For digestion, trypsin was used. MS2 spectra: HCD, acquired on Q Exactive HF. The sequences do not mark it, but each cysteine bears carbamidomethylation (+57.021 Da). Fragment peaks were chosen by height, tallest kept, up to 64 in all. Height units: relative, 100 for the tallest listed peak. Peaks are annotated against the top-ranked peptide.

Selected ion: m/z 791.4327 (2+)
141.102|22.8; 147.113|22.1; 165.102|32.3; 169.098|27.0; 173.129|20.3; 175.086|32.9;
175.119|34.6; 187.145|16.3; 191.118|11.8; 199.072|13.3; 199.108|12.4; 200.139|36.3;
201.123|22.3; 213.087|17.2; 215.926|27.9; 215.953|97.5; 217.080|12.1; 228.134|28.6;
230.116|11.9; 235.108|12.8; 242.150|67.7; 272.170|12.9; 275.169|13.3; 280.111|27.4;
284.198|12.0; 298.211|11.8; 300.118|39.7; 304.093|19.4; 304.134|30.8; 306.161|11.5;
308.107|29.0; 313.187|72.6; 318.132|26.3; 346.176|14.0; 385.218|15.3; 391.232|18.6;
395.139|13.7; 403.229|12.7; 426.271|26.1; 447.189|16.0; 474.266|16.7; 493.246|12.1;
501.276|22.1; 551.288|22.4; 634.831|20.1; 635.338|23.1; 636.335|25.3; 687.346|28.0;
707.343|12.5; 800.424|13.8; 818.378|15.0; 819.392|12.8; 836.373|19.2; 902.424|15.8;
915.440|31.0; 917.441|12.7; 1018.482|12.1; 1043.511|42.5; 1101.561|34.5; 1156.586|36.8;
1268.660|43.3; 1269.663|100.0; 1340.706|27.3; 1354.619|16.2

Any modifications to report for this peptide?
No, nothing to report.

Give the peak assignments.
y1 175.12; y2 272.17; y5 501.28; y7 687.35; y8 800.42; y9 915.44; y10 1043.51; y11 1156.59; y12 1269.66; y12^2+ 635.34; y13 1340.71; b2 242.15; b3 313.19; b4 426.27; ALL internal 298.21

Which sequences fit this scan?
- LQALLQDLGEAASPR - 99%